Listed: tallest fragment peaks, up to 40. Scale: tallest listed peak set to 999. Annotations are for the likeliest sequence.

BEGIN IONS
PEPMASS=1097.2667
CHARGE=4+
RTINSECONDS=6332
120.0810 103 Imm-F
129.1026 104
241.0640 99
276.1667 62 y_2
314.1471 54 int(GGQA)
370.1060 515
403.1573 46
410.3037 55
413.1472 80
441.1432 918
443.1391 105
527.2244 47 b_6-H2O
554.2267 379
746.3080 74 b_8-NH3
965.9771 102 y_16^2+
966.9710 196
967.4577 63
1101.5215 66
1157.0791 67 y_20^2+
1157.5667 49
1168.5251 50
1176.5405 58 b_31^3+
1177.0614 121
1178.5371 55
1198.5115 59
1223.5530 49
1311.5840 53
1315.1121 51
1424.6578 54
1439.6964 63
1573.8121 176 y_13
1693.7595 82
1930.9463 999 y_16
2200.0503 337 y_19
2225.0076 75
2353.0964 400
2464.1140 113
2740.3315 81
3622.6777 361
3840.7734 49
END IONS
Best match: SNTGGQAFPQC[Carbamidomethyl]VFDHWQILPGDPMEPNSRPYQVVQETR, weak
Precursor neutral mass: 4385.038 Da

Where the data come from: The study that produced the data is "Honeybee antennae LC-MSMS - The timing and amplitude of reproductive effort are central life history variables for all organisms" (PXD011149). The sample comes from Apis mellifera. Proteins were proteolysed with trypsin. The measurements were made on Q Exactive.